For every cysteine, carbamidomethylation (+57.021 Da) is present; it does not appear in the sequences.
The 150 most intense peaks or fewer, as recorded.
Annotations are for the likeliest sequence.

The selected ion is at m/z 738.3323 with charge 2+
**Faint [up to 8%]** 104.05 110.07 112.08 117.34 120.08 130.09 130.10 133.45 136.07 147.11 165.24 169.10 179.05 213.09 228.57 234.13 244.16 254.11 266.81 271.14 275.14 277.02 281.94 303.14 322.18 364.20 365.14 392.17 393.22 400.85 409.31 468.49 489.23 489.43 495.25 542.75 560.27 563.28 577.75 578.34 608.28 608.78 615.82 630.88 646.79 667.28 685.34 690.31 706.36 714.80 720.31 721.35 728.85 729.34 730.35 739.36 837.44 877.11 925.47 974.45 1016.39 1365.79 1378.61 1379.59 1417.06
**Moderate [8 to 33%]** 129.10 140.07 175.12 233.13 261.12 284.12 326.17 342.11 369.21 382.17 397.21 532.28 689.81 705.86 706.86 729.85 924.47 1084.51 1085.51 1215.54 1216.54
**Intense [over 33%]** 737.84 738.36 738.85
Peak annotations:
- 175.12: y1 +R
- 322.18: y2 +F
- 393.22: y3 +A
- 578.34: y5 +GK
- 837.44: y7 +VC
- 924.47: y8 +S
- 1084.51: y9 +C
- 542.75: y9^2+
- 1215.54: y10 +M
- 608.28: y10^2+
- 1378.61: y11 +Y
- 689.81: y11^2+
- 261.12: b2 +PY
- 392.17: b3 +M
- 577.75: b10^2+
- 721.35: y6-NH3
- 233.13: a2
- 729.34: parent-H2O^2+
- 104.05: immonium M
- 120.08: immonium F
- 136.07: immonium Y
- 234.13: a2 iso1
- 608.78: y10^2+ iso1
- 690.31: y11^2+ iso1
- 1085.51: y9 iso1
- 1216.54: y10 iso1
Likeliest peptide: PYMCSVCGKAFR
P(correct): 0.99
PTMs: only the fixed ones; Elemental formula: C63H98N18O17S3; Error: -1.3 ppm; Bond coverage: 9 of 11

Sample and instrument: The sample: run type: standard. Fragmentation mode: HCD. The peptides are synthetic standards.